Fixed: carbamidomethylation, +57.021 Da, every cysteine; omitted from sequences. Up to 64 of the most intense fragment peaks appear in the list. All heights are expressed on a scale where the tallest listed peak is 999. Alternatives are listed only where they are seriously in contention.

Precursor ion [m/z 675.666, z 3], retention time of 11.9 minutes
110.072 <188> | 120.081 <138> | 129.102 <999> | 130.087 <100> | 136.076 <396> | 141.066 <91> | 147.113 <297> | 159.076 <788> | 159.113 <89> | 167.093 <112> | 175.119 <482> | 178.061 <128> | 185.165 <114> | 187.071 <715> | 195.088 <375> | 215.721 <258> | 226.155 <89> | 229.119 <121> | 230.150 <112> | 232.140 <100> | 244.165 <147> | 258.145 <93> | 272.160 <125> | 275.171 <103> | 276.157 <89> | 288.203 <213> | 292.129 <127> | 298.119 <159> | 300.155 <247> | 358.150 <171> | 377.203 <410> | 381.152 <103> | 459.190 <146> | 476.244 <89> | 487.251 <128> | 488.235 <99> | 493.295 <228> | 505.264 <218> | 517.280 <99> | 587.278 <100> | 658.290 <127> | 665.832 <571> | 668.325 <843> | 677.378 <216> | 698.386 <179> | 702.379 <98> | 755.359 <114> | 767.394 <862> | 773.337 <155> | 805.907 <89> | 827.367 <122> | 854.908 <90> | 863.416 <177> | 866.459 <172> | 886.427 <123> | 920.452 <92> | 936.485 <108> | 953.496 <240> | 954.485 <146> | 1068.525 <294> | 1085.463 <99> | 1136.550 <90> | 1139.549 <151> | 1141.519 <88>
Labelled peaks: 147.113 = y1 +K | 276.157 = y2 +E | 377.203 = y3 +T | 505.264 = y4 +Q | 668.325 = y5 +Y | 767.394 = y6 +V | 866.459 = y7 +V | 953.496 = y8 +S | 1068.525 = y9 +D | 1139.549 = y10 +A | 805.907 = y14^2 | 863.416 = y15^2 +D | 187.071 = b2 +DA | 300.155 = b3 +I | 886.427 = b8 | 129.102 = y1-H2O | 130.087 = y1-NH3 | 258.145 = y2-H2O | 487.251 = y4-H2O | 488.235 = y4-NH3 | 854.908 = y15-NH3^2 | 1141.519 = b11-H2O | 159.076 = a2 | 272.160 = a3 | 229.119 = int ID | 230.150 = int TK | 292.129 = int YQ | 136.076 = Imm-Y
Call: DAIDTKNQADSVVYQTEK
Probability correct: 99%
Next best: nothing close
Mods: none; Chemical formula: C85H137N23O34; Calculated monoisotopic mass: 2023.9698 Da; Matched intensity: 58%; Protein: Uncharacterized protein (LOC100842588, I1ITD0); Protein positions: 574-591; Species: Brachypodium distachyon

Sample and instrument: Species: Brachypodium distachyon. Enzyme: trypsin. Note that the data were acquired on Q Exactive HF with HCD fragmentation.